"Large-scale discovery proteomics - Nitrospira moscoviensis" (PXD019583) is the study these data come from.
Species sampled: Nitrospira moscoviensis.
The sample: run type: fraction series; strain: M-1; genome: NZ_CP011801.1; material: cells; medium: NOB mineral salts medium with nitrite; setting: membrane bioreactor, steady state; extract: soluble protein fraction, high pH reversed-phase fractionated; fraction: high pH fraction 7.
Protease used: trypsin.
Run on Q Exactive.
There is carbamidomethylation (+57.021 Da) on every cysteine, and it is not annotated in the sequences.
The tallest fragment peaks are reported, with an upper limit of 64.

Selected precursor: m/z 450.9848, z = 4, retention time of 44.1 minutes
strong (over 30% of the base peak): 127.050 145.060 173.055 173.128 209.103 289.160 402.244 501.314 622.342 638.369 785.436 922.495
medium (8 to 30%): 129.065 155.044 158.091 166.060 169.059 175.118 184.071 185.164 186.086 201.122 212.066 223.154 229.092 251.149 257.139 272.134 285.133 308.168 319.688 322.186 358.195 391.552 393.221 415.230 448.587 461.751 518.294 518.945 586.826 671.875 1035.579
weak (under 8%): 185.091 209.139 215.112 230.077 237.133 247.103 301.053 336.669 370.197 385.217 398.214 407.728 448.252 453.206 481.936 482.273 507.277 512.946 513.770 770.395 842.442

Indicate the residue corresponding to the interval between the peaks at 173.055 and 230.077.
The gap is 57.022, which matches glycine (G), residue mass 57.021.

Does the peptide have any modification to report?
No, none to report.

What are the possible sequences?
DGGQTVAHLHFHVLGGR, probability 99%

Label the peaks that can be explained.
402.244 = y4, 501.314 = y5, 173.055 = b2, 922.495 = y8, 638.369 = y6, 289.160 = y3, 145.060 = a2, 785.436 = y7, 622.342 = y11(2+), 209.103 = AH internal, 173.128 = TV-28 internal, 251.149 = HL internal, 461.751 = y8(2+), 285.133 = HF internal, 319.688 = y6(2+), 212.066 = b3-18, 1035.579 = y9, 518.294 = y9(2+), 223.154 = HL-28 internal, 586.826 = y10(2+), 322.186 = AHL internal, 175.118 = y1, 186.086 = GQ internal, 391.552 = y10(3+), 201.122 = TV internal, 158.091 = y1-17, 257.139 = HF-28 internal, 155.044 = b2-18, 671.875 = y12(2+), 415.230 = y11(3+), 272.134 = y3-17, 393.221 = y7(2+), 308.168 = y8(3+), 448.252 = y12(3+), 209.139 = HV-28 internal, 482.273 = y13(3+) M+1, 385.217 = y4-17, 230.077 = b3, 481.936 = y13(3+), 398.214 = LHF internal, 215.112 = y2-17, 237.133 = HV internal